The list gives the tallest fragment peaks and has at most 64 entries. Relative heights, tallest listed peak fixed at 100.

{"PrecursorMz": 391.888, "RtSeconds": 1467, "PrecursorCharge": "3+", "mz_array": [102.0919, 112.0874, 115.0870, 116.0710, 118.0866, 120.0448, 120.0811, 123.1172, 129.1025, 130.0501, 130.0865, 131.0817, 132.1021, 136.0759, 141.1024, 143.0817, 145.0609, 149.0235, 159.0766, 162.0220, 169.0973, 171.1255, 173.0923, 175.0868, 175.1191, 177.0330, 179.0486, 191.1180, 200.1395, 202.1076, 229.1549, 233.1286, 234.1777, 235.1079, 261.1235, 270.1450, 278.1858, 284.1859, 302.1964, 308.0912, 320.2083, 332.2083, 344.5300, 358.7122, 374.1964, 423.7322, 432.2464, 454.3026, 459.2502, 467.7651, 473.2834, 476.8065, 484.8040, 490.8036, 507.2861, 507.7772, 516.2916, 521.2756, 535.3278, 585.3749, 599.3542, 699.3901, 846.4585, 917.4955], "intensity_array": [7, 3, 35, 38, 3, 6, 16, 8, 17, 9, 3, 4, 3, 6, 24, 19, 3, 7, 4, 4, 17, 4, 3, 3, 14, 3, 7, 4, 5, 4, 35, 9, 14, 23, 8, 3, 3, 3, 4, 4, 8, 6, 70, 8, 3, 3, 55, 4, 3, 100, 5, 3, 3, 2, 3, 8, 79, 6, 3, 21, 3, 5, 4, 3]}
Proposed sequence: AAPAFSRALNR (prob. 99%)
Backbone bonds with an ion: 6 of 10
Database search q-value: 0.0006
Protein match: Heat shock protein beta-1 (Hspb1, P14602)
Location: 73-83
Species: Mus musculus
Observed mass: 1172.642 Da
Residues the ladder does not order: S6-R7, A8-N10
Fragment matches:
112.09: Imm-R-NH3
115.09: a2
120.08: Imm-F
141.10: int AP-CO
143.08: b2
169.10: int AP
175.12: y1
235.11: int FS
344.53: y9+++
358.71: y6++
423.73: y7-NH3++
432.25: y7++
459.25: y8-NH3++
467.77: y8++
473.28: y4
507.29: y9-H2O++
507.78: y9-NH3++
516.29: y9++
699.39: y6-NH3
846.46: y7-NH3
917.50: y8-NH3

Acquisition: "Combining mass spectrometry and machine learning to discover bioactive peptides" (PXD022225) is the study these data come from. The material is from Mus musculus. Enzyme field: none; sample not digested. Ion dissociation was performed by HCD.